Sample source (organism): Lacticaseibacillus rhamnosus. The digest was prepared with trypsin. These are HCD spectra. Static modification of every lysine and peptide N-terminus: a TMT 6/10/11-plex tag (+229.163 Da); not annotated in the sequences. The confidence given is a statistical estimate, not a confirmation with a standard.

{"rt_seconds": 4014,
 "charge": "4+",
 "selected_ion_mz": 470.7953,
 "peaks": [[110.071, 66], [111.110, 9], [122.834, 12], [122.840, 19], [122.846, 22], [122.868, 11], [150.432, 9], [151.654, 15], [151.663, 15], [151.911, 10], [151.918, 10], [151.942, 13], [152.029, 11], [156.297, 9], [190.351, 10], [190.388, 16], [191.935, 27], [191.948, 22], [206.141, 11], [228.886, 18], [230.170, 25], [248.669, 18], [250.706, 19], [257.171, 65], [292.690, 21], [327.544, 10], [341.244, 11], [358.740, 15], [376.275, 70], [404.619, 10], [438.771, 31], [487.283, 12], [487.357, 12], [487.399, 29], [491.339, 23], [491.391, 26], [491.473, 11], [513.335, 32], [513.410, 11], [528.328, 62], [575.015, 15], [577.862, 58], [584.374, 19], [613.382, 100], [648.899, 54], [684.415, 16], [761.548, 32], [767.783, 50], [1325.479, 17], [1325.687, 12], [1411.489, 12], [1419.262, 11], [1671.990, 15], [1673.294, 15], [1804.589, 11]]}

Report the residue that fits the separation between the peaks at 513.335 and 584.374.
The spacing comes out at 71.039. That corresponds to alanine (A), residue mass 71.037.

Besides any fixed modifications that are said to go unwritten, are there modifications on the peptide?
No reportable modification.

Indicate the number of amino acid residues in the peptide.
Residues: 11.

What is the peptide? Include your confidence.
* EKPEIVAAAHK 0.99

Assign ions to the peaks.
b7^2 (613.38); y1 (376.28); immonium H (110.07); y2^2 (257.17); b5^2 (528.33); b6^2 (577.86); b8^2 (648.90); y2 (513.34); cleaved tag (230.17); y3^2 (292.69); y3 (584.37); b9^2 (684.42); b2^2 (358.74)

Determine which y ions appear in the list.
y1, y2 and y3.